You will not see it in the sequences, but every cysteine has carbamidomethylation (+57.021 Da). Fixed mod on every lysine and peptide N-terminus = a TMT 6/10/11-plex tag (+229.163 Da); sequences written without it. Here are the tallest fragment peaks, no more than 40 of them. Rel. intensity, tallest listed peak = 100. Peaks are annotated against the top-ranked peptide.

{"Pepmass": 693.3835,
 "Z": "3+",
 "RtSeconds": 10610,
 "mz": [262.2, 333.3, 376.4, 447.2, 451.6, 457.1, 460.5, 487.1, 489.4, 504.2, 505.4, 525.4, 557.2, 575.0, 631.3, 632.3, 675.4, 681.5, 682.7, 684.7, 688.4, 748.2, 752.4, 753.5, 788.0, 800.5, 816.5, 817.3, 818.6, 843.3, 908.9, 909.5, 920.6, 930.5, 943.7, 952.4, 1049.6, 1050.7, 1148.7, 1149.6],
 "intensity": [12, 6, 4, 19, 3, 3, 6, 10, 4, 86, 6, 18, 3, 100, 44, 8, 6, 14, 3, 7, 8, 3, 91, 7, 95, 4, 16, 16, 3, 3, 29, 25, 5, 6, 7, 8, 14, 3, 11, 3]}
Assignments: 262.2 [y2] | 333.3 [y3] | 447.2 [y4] | 504.2 [y5] | 688.4 [y7] | 817.3 [y8] | 930.5 [y9] | 748.2 [b4] | 920.6 [b6] | 1049.6 [b7] | 525.4 [b7++] | 1148.7 [b8] | 575.0 [b8++] | 631.3 [b9++] | 752.4 [b11++] | 788.0 [b12++] | 816.5 [b13++] | 908.9 [b15++] | 952.4 [b16++] | 487.1 [y5-NH3] | 557.2 [y6-H2O] | 943.7 [b16-H2O++] | 505.4 [y5 iso1] | 1050.7 [b7 iso1] | 1149.6 [b8 iso1]
Best candidate: LEYLTAEVLELAGNASR
Estimated probability: 99%
Lower-ranked matches: none found
Modifications: only the fixed ones; Formula: C89[13C]4H153N22[15N]O30; Theoretical neutral mass: 2077.1258 Da; Precursor error: +1.4 ppm; Intensity explained: 86%; Bond coverage: 12 of 16; Order not fixed by the main ion series: L1-L4, T5-A6

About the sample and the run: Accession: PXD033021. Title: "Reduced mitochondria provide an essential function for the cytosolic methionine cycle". Derived from Paratrimastix pyriformis. Sample details: material: cells; tmt channels: differential centrifugation subcellular fractions (LOPIT). Proteolysis: trypsin. Fragmentation: CID; instrument: Orbitrap Fusion. Fragments were measured at unit resolution, so match them within 0.5 m/z.